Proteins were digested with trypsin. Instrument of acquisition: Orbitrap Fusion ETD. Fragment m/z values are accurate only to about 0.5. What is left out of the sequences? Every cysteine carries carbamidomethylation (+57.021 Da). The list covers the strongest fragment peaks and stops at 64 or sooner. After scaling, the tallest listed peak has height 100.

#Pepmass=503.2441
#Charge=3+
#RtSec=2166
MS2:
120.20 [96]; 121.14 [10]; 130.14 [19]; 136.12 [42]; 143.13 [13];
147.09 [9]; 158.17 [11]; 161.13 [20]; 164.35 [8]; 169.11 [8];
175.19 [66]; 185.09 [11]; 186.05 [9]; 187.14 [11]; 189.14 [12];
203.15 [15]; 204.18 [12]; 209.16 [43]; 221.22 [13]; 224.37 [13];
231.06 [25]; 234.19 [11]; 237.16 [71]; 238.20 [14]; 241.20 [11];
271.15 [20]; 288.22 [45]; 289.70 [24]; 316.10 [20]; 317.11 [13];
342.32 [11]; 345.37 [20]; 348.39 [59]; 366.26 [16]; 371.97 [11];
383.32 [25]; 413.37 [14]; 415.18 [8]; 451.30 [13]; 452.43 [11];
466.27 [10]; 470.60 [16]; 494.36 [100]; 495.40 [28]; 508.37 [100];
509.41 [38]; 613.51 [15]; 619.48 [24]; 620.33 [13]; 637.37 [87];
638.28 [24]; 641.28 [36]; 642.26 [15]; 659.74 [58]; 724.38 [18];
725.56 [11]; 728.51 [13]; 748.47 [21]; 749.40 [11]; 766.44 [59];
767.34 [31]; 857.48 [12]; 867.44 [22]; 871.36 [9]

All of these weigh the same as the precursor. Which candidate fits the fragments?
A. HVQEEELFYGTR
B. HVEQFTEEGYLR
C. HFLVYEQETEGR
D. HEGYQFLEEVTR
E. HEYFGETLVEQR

B: HVEQFTEEGYLR. Matching b and y ions: 3 for A, 14 for B, 2 for C, 2 for D and 2 for E.

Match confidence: 99%
Peak assignments: 494.36: b4, 508.37: y4, 120.20: F immonium, 637.37: y5, 237.16: b2, 175.19: y1, 766.44: y6, 288.22: y2, 209.16: a2, 136.12: Y immonium, 509.41: y4 iso1, 641.28: b5, 767.34: y6 iso1, 495.40: b4 iso1, 638.28: y5 iso1, 867.44: y7, 724.38: b6-H2O, 366.26: b3, 642.26: b5 iso1, 451.30: y3, 158.17: y1-NH3, 371.97: b6++, 466.27: a4, 871.36: b7